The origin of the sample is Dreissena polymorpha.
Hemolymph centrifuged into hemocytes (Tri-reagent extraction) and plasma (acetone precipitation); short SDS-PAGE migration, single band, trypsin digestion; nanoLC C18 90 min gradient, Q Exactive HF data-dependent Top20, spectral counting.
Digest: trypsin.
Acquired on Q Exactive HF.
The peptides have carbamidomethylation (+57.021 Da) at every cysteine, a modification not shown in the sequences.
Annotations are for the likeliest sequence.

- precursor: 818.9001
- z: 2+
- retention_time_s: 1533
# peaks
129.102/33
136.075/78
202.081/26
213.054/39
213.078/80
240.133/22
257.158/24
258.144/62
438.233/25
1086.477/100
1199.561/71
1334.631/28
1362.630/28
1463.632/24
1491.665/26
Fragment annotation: {"129.102": "y1-H2O", "136.075": "imm(Y)", "202.081": "b2", "257.158": "y2-H2O", "258.144": "y2-NH3", "438.233": "y3", "1086.477": "b9", "1199.561": "b10", "1334.631": "a11", "1362.630": "b11"}
Suggested sequence: SNEQENRVEIYQK (probable, 90%)
Precursor mass error: +0.2 ppm
Explained intensity: 71%
Bonds covered: 4 of 12
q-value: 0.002
Residues the ladder does not order: S1-N2, E3-E9, Q12-K13